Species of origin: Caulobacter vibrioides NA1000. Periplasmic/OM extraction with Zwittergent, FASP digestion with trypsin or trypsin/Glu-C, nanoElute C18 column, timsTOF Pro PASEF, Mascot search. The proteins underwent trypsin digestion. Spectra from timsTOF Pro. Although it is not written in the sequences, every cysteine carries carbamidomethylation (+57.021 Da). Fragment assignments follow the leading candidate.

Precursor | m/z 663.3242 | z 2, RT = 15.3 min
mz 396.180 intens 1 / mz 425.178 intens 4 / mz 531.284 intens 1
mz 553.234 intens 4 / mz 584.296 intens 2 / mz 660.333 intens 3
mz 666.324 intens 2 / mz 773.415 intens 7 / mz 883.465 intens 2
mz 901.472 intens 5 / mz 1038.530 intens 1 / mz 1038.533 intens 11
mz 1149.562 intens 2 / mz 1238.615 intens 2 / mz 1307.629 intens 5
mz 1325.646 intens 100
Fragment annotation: {"531.284": "y5+", "660.333": "y6+ +E", "773.415": "y7+ +I", "901.472": "y8+ +Q", "1038.533": "y9+ +H", "584.296": "y10++ +E", "1238.615": "y11+ +A", "425.178": "b4+", "553.234": "b5+ +Q", "666.324": "b6+ +I", "883.465": "y8-H2O+", "1149.562": "y10-H2O+", "1325.646": "p+"}
Putative peptide: SAEHQIEEVGAR
Probability correct: 0.99
Mods: none
Intensity explained: 95%
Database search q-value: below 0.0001
Protein match: Ketol-acid reductoisomerase (NADP(+)) (ilvC, B8GXW2)
Protein's organism: Caulobacter vibrioides
Observed mass: 1324.634 Da